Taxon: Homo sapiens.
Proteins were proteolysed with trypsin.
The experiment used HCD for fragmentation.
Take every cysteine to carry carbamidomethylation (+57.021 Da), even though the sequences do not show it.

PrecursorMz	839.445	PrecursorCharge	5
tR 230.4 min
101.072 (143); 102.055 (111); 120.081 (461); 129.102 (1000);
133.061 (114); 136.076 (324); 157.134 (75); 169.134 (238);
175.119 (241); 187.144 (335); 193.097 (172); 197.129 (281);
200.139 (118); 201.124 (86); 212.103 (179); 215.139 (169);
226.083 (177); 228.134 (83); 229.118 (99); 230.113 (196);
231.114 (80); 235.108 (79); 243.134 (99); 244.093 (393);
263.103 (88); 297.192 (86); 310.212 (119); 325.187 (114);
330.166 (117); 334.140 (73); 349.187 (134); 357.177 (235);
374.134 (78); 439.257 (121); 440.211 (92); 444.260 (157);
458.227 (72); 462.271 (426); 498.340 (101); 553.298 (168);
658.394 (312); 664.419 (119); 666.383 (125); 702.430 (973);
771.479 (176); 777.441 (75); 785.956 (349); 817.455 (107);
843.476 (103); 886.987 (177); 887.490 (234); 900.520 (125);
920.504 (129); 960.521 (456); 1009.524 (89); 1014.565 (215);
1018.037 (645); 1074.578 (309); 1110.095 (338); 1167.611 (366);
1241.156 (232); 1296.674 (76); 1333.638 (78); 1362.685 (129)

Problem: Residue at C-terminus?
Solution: R, arginine.

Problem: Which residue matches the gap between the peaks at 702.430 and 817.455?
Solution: Peak-to-peak difference 115.025; matches aspartate (D), residue mass 115.027.

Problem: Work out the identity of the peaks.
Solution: imm. Q = 101.072 | imm. E = 102.055 | imm. F = 120.081 | imm. Y = 136.076 | PV-CO internal = 169.134 | y(1) = 175.119 | TL-CO internal = 187.144 | a(2) = 193.097 | PV internal = 197.129 | NL-CO internal = 200.139 | LD-CO internal = 201.124 | GAT-H2O internal = 212.103 | TL internal = 215.139 | EN-H2O internal = 226.083 | NL internal = 228.134 | LD internal = 229.118 | GAT internal = 230.113 | FS internal = 235.108 | IE internal = 243.134 | EN internal = 244.093 | FD internal = 263.103 | IPV internal = 310.212 | TLD internal = 330.166 | FDA internal = 334.140 | b(3) = 349.187 | IEN internal = 357.177 | PVIE internal = 439.257 | b(4)-H2O = 444.260 | TLDQ internal = 458.227 | b(4) = 462.271 | y(4) = 498.340 | PVIEN internal = 553.298 | b(6) = 658.394 | y(11)^2+ = 664.419 | PVIENL internal = 666.383 | y(6) = 702.430 | b(7) = 771.479 | y(13)-NH3^2+ = 777.441 | y(13)^2+ = 785.956 | y(7) = 817.455 | y(14)^2+ = 843.476 | y(15)^2+ = 886.987 | y(15)^2+ 13C = 887.490 | b(8) = 900.520 | y(16)^2+ = 960.521 | y(17)-NH3^2+ = 1009.524 | b(9) = 1014.565 | y(17)^2+ = 1018.037 | y(18)^2+ = 1074.578 | y(19)^2+ = 1110.095 | y(20)^2+ = 1167.611 | y(21)^2+ = 1241.156 | y(23)^2+ = 1362.685

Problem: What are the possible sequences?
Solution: GYKIPVIENLGATLDQFDAIDFSDNEIRKLDGFPLLR, 99%

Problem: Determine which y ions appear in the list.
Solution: y1, y4, y6, y7, y11, y13, y14, y15, y16, y17, y18, y19, y20, y21 and y23.

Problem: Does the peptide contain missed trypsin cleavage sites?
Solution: Count: 3. Location: after K3, R28 and K29.